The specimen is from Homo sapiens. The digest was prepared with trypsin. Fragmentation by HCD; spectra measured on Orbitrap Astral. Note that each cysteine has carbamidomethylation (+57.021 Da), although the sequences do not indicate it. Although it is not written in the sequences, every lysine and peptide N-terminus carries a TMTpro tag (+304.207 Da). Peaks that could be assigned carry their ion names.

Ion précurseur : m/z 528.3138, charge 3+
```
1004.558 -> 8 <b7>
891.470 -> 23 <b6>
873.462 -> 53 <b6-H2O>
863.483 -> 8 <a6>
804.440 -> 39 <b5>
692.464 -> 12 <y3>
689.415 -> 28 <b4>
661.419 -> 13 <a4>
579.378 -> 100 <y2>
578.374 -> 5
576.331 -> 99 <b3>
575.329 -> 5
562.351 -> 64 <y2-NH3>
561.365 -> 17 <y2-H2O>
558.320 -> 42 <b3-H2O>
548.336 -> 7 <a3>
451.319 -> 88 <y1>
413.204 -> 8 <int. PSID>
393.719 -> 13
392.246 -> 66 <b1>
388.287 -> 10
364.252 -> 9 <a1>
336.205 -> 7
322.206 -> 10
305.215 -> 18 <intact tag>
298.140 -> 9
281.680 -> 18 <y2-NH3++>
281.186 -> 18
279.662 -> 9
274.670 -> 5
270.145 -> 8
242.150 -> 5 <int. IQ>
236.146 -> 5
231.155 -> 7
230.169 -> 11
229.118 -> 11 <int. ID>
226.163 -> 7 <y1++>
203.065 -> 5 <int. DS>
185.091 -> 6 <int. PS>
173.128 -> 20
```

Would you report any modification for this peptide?
No.

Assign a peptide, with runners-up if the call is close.
  SPSIDSIQK | 0.99

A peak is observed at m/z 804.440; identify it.
m/z 804.440 is assigned as b5, that is, the first 5 residues (SPSID), charge 1+.

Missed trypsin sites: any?
No missed sites.

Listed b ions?
b1, b3, b4, b5, b6 and b7.